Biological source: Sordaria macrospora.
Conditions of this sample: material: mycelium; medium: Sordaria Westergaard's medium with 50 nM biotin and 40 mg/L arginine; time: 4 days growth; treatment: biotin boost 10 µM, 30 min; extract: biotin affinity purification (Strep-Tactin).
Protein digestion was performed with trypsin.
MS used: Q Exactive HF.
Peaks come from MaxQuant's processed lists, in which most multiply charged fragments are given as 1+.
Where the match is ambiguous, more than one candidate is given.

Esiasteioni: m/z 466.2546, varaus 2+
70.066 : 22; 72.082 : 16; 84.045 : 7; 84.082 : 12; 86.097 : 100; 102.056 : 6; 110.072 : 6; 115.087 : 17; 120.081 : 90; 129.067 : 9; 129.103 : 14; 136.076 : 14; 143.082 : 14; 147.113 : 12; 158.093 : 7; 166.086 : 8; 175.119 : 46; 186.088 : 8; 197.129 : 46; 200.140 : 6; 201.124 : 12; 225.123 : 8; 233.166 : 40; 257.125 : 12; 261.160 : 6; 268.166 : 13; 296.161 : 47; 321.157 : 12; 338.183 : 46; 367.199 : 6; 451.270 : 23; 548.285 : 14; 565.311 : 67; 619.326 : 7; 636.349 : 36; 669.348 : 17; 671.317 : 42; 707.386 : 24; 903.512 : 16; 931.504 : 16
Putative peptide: [Gln->pyro-Glu]-QIAANIYR [99%]
Modifications: cyclisation to pyroglutamate on the N-terminus
Elemental formula: C42H66N12O12
Precursor mass error: +2.5 ppm
Bonds covered: 6 of 7
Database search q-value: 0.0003
Neutral mass: 930.495 Da
Stretches of unproven order: Q1-I2
Interpreted peaks: 86.10 is L/I immonium; 565.31 is y4+; 296.16 is b3+; 197.13 is a2+; 175.12 is y1+; 338.18 is y2+; 636.35 is y5+; 707.39 is y6+; 451.27 is y3+; 115.09 is internal-AA-CO; 931.50 is parent+; 136.08 is Y immonium; 548.29 is y4-NH3+; 143.08 is internal-AA; 268.17 is a3+; 257.13 is internal-AAN; 321.16 is y2-NH3+; 225.12 is b2+; 186.09 is internal-AN; 619.33 is y5-NH3+; 84.05 is a1+; 158.09 is y1-NH3+; 367.20 is b4+